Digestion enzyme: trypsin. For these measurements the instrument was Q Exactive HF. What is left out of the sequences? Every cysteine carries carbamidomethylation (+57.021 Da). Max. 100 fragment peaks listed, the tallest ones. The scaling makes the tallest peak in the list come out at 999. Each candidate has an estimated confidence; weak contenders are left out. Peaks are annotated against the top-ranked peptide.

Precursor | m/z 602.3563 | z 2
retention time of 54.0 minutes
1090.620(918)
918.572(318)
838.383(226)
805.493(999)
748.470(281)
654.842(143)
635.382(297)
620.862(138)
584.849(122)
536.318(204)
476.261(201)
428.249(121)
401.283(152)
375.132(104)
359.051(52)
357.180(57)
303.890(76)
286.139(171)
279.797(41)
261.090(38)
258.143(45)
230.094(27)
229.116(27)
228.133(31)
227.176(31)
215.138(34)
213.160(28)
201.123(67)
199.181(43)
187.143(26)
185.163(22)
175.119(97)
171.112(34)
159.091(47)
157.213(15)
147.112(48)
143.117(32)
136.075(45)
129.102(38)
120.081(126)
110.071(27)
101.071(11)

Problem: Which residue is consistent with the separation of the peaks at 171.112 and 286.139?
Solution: Delta = 115.027; match: aspartate (D) (residue mass 115.027).

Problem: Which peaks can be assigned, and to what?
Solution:
- y1, 175.119
- y4, 536.318
- y5, 635.382
- y6, 748.470
- y7, 805.493
- y8, 918.572
- y10, 1090.620
- b2, 171.112
- b3, 286.139
- a2, 143.117
- a3, 258.143
- internal LV-CO, 185.163
- internal TL-CO, 187.143
- internal VT, 201.123
- internal LV, 213.160
- internal TL, 215.138
- internal DL, 229.116
- imm. F, 120.081

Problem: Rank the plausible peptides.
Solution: IGDLGLVTLFR 99%

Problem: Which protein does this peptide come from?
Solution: non-specific serine/threonine protein kinase (PPAR00522_LOCUS9727, A0A7S0UZV9, Polytomella parva), residues 178 to 188.

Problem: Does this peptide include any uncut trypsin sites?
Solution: None were missed.